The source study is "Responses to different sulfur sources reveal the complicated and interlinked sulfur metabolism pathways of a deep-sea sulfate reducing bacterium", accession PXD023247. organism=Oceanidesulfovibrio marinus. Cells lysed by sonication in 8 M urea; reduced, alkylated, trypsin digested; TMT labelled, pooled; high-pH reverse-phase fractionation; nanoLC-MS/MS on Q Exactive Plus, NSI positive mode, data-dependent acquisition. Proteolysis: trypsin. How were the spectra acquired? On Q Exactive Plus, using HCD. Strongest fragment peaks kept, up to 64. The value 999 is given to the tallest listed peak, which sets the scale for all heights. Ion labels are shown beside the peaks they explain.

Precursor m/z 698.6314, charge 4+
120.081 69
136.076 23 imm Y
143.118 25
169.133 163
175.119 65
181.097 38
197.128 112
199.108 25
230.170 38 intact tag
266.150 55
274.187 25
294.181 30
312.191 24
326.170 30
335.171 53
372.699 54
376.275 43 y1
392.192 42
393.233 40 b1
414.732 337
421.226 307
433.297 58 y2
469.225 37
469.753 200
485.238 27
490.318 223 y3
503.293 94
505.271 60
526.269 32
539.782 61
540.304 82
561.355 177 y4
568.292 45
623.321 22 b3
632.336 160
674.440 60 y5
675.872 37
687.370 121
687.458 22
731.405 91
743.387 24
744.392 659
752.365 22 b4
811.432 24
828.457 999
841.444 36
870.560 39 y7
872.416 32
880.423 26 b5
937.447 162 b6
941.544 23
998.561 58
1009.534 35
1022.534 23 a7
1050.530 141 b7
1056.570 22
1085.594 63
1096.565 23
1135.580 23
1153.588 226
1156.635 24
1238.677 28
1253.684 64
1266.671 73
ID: [TMT6plex]-YTEEQGIPTIMTVGGDPVIAGGK[TMT6plex] (confidence 0.99)
Molecular formula: C118[13C]8H205N27[15N]2O39S; Monoisotopic mass: 2790.4879 Da; Share of listed intensity explained: 18%; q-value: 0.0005; Measured neutral mass: 2790.496 Da
Likely also present: [TMT6plex]-YFFGPPASGLPVETQVR/3 at m/z 698.71, with y1 175.12, y2 274.19, y4 503.29, b2 540.30, y5 632.34, b3 687.37, y6 731.41, b4 744.39, y7 828.46, b5 841.44, y8 941.54, y9 998.56, b7 1009.53, y10 1085.59, b8 1096.57, b9 1153.59, y11 1156.64, y12 1253.68, b10 1266.67